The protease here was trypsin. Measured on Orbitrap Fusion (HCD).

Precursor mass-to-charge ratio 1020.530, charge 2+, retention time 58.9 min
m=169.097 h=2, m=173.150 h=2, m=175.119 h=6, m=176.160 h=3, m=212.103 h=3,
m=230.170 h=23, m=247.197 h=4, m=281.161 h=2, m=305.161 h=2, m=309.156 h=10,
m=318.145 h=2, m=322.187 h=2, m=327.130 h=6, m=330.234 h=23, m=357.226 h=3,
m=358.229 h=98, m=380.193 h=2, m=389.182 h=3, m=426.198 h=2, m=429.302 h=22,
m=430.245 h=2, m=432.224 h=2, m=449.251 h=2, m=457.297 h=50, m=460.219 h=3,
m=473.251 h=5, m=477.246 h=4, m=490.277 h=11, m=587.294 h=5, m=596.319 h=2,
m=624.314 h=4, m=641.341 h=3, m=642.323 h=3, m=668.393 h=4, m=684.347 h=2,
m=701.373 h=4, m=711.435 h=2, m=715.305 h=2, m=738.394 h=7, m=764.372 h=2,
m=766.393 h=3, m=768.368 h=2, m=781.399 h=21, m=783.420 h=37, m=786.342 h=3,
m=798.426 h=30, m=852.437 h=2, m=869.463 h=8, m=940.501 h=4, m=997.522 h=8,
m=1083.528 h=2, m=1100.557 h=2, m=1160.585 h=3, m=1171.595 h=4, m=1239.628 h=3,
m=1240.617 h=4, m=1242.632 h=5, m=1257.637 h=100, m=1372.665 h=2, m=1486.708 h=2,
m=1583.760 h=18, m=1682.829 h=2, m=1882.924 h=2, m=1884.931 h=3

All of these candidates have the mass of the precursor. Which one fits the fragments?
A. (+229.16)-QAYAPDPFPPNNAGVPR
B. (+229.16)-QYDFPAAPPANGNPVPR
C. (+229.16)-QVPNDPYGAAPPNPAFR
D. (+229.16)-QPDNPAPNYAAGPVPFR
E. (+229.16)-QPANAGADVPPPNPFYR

Candidate C, (+229.16)-QVPNDPYGAAPPNPAFR.

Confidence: confident, 99%
Fragment ions: 169.097 -> int AP, 175.119 -> y1, 212.103 -> int PN, 230.170 -> tag ion, 305.161 -> y2-NH3, 309.156 -> int PPN, 318.145 -> int PYG, 322.187 -> y2, 327.130 -> int PND, 330.234 -> a1, 358.229 -> b1, 380.193 -> int APPN, 389.182 -> int PYGA, 426.198 -> int VPND, 429.302 -> a2, 457.297 -> b2, 460.219 -> int PYGAA, 473.251 -> y4-NH3, 477.246 -> int PPNPA, 490.277 -> y4, 587.294 -> y5-NH3, 624.314 -> int PPNPAF, 668.393 -> b4, 684.347 -> y6-NH3, 701.373 -> y6, 766.393 -> b5-NH3, 781.399 -> y7-NH3, 783.420 -> b5, 798.426 -> y7, 852.437 -> y8-NH3, 869.463 -> y8, 940.501 -> y9, 997.522 -> y10, 1083.528 -> b8-NH3, 1100.557 -> b8, 1160.585 -> y11, 1171.595 -> b9, 1240.617 -> y12-NH3, 1242.632 -> b10, 1257.637 -> y12, 1372.665 -> y13, 1486.708 -> y14, 1583.760 -> y15, 1682.829 -> y16